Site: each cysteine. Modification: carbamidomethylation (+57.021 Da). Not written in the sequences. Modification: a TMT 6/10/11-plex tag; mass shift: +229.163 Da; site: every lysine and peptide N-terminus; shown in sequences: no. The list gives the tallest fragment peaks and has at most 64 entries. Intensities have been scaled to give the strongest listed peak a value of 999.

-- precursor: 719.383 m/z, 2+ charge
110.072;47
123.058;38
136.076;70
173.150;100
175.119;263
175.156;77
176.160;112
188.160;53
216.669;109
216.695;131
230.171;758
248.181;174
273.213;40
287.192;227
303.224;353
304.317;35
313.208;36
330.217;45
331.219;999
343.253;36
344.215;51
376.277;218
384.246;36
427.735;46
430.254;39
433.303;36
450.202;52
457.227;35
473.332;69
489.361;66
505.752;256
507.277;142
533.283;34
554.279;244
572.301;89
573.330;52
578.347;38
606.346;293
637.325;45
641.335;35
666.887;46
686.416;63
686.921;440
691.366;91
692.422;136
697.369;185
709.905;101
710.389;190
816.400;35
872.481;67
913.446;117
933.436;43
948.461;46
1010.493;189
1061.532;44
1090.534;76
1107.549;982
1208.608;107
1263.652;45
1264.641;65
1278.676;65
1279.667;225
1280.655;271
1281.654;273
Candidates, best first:
  TPPPYSVYER, probability 0.99
PTMs: only the fixed ones
Chemical formula: C64[13C]4H101N14[15N]O19
Theoretical neutral mass: 1436.7503 Da
Matched intensity: 48%
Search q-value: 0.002
Protein match: Dedicator of cytokinesis protein 4 (Dock4, A0A8I5ZNR8)
Species: Rattus norvegicus
Order taken from the database: Y5-S6, V7-E9
Ions assigned: 175.119 -> y1 | 816.400 -> y6 | 913.446 -> y7 | 457.227 -> y7^2 | 1010.493 -> y8 | 505.752 -> y8^2 | 1107.549 -> y9 | 554.279 -> y9^2 | 331.219 -> b1 | 872.481 -> b6 | 1263.652 -> b9 | 450.202 -> y3-17 | 1090.534 -> y9-17 | 303.224 -> a1 | 641.335 -> PPPYSV internal | 136.076 -> imm(Y) | 230.171 -> intact tag

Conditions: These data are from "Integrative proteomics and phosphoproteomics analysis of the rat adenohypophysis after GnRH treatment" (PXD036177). Sample: Rattus norvegicus. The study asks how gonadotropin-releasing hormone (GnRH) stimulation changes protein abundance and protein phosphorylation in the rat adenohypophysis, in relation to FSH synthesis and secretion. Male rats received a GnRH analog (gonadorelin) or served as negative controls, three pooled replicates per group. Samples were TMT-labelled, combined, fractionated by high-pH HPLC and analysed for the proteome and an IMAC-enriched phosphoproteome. Sample details: material: adenohypophysis; multiplexed conditions: negative control and GnRH (gonadorelin) treated. The digesting enzyme was trypsin. Run on Q Exactive HF, fragmented with HCD.